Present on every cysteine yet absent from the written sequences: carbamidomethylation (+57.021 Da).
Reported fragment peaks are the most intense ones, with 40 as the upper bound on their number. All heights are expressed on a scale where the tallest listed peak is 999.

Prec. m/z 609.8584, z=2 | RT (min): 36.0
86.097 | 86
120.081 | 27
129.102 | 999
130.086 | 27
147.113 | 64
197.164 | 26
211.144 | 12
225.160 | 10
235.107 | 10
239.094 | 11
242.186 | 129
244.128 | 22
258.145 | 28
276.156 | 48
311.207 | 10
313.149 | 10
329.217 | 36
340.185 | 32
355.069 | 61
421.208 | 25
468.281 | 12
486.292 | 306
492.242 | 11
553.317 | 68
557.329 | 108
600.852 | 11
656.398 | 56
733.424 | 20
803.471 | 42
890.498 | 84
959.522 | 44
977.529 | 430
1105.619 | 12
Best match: IKSSFVAPLEK (99%)
PTMs: none; Chemical formula: C57H95N13O16; Theoretical neutral mass: 1217.7020 Da; Precursor mass error: +0.2 ppm; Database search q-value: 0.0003; Protein: Pigment epithelium-derived factor (SERPINF1, P36955); Protein positions: 150-160; Taxon: Homo sapiens
Peak labels:
86.097 | 86 "imm L/I"
120.081 | 27 "imm F"
129.102 | 999 "y1-H2O"
130.086 | 27 "y1-NH3"
147.113 | 64 "y1"
197.164 | 26 "?"
211.144 | 12 "int(PL)"
225.160 | 10 "b2-NH3"
235.107 | 10 "int(SF)"
239.094 | 11 "?"
242.186 | 129 "b2"
244.128 | 22 "?"
258.145 | 28 "y2-H2O"
276.156 | 48 "y2"
311.207 | 10 "b3-H2O"
313.149 | 10 "?"
329.217 | 36 "b3"
340.185 | 32 "int(PLE)"
355.069 | 61 "?"
421.208 | 25 "int(SSFV)"
468.281 | 12 "y4-H2O"
486.292 | 306 "y4"
492.242 | 11 "?"
553.317 | 68 "y10++"
557.329 | 108 "y5"
600.852 | 11 "precursor-H2O++"
656.398 | 56 "y6"
733.424 | 20 "b7"
803.471 | 42 "y7"
890.498 | 84 "y8"
959.522 | 44 "y9-H2O"
977.529 | 430 "y9"
1105.619 | 12 "y10"

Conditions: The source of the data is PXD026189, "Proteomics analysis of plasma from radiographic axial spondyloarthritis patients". This one is from Homo sapiens. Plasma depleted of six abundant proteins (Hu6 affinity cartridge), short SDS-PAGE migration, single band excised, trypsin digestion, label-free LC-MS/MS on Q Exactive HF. Sample conditions: material: depleted plasma; treatment: adalimumab; clinical group: axial spondyloarthritis, non-responder. Enzymatic digestion was performed using trypsin. Instrument for these spectra: Q Exactive HF.